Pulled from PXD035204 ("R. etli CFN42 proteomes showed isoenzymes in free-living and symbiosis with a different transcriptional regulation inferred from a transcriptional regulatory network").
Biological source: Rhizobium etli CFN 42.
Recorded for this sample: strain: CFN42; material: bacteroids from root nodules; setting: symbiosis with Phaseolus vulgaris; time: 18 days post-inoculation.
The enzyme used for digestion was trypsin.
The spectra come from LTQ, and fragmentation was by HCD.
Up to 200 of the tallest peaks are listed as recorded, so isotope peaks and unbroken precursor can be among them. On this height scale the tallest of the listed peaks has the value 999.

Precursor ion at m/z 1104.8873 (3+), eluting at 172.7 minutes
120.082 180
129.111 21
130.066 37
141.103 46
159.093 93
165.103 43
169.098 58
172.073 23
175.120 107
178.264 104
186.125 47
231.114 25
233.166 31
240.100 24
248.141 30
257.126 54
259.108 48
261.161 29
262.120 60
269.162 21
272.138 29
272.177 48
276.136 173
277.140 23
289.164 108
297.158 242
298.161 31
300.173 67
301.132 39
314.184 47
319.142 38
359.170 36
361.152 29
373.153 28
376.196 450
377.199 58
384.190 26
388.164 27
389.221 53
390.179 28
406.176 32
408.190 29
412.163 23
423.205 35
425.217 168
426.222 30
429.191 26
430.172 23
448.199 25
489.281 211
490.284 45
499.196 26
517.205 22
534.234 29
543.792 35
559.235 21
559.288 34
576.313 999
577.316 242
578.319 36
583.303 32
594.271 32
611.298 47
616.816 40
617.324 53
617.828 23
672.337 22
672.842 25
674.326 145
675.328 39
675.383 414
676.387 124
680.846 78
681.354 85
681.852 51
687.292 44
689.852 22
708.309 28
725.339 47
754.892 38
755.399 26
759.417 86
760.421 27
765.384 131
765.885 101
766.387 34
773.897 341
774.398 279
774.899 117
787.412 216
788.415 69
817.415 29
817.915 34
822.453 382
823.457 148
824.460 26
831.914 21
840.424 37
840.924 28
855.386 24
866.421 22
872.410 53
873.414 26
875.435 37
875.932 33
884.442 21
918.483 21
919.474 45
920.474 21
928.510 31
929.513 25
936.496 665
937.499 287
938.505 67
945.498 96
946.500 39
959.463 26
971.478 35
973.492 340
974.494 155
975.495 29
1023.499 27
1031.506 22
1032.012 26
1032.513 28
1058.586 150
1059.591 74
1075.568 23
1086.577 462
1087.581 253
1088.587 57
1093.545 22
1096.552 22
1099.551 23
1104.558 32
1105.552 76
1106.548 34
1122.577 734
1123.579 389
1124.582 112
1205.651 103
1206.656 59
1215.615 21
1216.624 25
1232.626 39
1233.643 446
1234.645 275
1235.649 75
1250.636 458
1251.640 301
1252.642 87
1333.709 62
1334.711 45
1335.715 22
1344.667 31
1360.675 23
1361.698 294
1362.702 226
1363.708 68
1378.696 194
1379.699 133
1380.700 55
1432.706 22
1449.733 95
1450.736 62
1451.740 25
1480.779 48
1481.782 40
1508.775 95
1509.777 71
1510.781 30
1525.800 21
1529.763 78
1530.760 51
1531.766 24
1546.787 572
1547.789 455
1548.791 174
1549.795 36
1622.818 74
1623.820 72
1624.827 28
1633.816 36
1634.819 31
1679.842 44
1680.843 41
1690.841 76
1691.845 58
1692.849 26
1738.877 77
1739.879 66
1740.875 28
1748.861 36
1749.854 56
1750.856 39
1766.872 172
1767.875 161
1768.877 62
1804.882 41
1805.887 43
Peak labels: 175.120 is y1 +R | 289.164 is y2 +N | 376.196 is y3 +S | 489.281 is y4 +L | 576.313 is y5 +S | 675.383 is y6 +V | 822.453 is y7 +F | 936.496 is y8 +N | 1122.577 is y9 +W | 1250.636 is y10 +Q | 1378.696 is y11 +Q | 689.852 is y11^2 | 1449.733 is y12 +A | 1546.787 is y13 +P | 773.897 is y13^2 | 1633.816 is y14 +S | 817.415 is y14^2 | 1690.841 is y15 +G | 1804.882 is y16 +N | 674.326 is b7 | 787.412 is b8 +I | 973.492 is b9 +W | 1086.577 is b10 +L | 543.792 is b10^2 | 1233.643 is b11 +F | 617.324 is b11^2 | 1361.698 is b12 +Q | 681.354 is b12^2 | 1508.775 is b13 +F | 754.892 is b13^2 | 1622.818 is b14 +N | 1679.842 is b15 +G | 840.424 is b15^2 | 1766.872 is b16 +S | 272.138 is y2-NH3 | 359.170 is y3-NH3 | 559.288 is y5-NH3 | 918.483 is y8-H2O | 919.474 is y8-NH3 | 1232.626 is y10-H2O | 616.816 is y10-H2O^2 | 1360.675 is y11-H2O | 680.846 is y11-H2O^2 | 1432.706 is y12-NH3 | 1529.763 is y13-NH3 | 765.384 is y13-NH3^2 | 1031.506 is y18-H2O^2 | 1216.624 is b11-NH3 | 1344.667 is b12-NH3 | 672.842 is b12-NH3^2 | 831.914 is b15-NH3^2 | 1748.861 is b16-H2O | 1749.854 is b16-NH3 | 875.435 is b16-NH3^2 | 1023.499 is b19-NH3^2 | 759.417 is a8 | 945.498 is a9 | 1058.586 is a10 | 1205.651 is a11 | 1333.709 is a12 | 1480.779 is a13 | 1738.877 is a16 | 141.103 is internal-PA-CO | 169.098 is internal-PA | 172.073 is internal-GN | 233.166 is internal-LF-CO | 248.141 is internal-FQ-CO | 257.126 is internal-QQ | 259.108 is internal-NGS | 261.161 is internal-LF | 262.120 is internal-FN | 272.177 is internal-IW-CO | 276.136 is internal-FQ | 297.158 is internal-PAQ | 300.173 is internal-IW | 301.132 is internal-WN | 319.142 is internal-FNG | 384.190 is internal-SPAQ | 389.221 is internal-LFQ | 390.179 is internal-QFN | 406.176 is internal-FNGS | 423.205 is internal-FQF | 425.217 is internal-PAQQ | 429.191 is internal-QWN | 448.199 is internal-WNF | 611.298 is internal-PAQQW | 725.339 is internal-PAQQWN | 120.082 is immonium F | 159.093 is immonium W | 277.140 is internal-FQ 13C | 298.161 is internal-PAQ 13C | 377.199 is y3 13C | 426.222 is internal-PAQQ 13C | 490.284 is y4 13C | 577.316 is y5 13C | 578.319 is y5 13C2 | 617.828 is b11^2 13C | 675.328 is b7 13C | 676.387 is y6 13C | 681.852 is b12^2 13C | 755.399 is b13^2 13C | 760.421 is a8 13C | 765.885 is y13-NH3^2 13C | 766.387 is y13-NH3^2 13C2 | 774.398 is y13^2 13C | 774.899 is y13^2 13C2 | 788.415 is b8 13C | 817.915 is y14^2 13C | 823.457 is y7 13C | 824.460 is y7 13C2 | 840.924 is b15^2 13C | 875.932 is b16-NH3^2 13C | 920.474 is y8-NH3 13C | 937.499 is y8 13C | 938.505 is y8 13C2 | 946.500 is a9 13C | 974.494 is b9 13C | 975.495 is b9 13C2 | 1032.012 is y18-H2O^2 13C | 1032.513 is y18-H2O^2 13C2 | 1059.591 is a10 13C | 1087.581 is b10 13C | 1088.587 is b10 13C2 | 1123.579 is y9 13C | 1124.582 is y9 13C2 | 1206.656 is a11 13C | 1234.645 is b11 13C | 1235.649 is b11 13C2 | 1251.640 is y10 13C | 1252.642 is y10 13C2 | 1334.711 is a12 13C | 1335.715 is a12 13C2 | 1362.702 is b12 13C | 1363.708 is b12 13C2 | 1379.699 is y11 13C | 1380.700 is y11 13C2 | 1450.736 is y12 13C | 1451.740 is y12 13C2 | 1481.782 is a13 13C | 1509.777 is b13 13C | 1510.781 is b13 13C2 | 1530.760 is y13-NH3 13C | 1531.766 is y13-NH3 13C2 | 1547.789 is y13 13C | 1548.791 is y13 13C2 | 1549.795 is y13 13C3 | 1623.820 is b14 13C | 1624.827 is b14 13C2 | 1634.819 is y14 13C | 1680.843 is b15 13C | 1691.845 is y15 13C | 1692.849 is y15 13C2 | 1739.879 is a16 13C | 1740.875 is a16 13C2 | 1750.856 is b16-NH3 13C | 1767.875 is b16 13C | 1768.877 is b16 13C2 | 1805.887 is y16 13C
Match: GTSTGNRIWLFQFNGSPAQQWNFVSLSNR, almost certain, 99%
Mods: none | Formula: C149H218N44O43 | Calculated mass: 3311.6224 Da | Precursor error: +5.3 ppm | Matched intensity: 93% | Bond coverage: 22 of 28 | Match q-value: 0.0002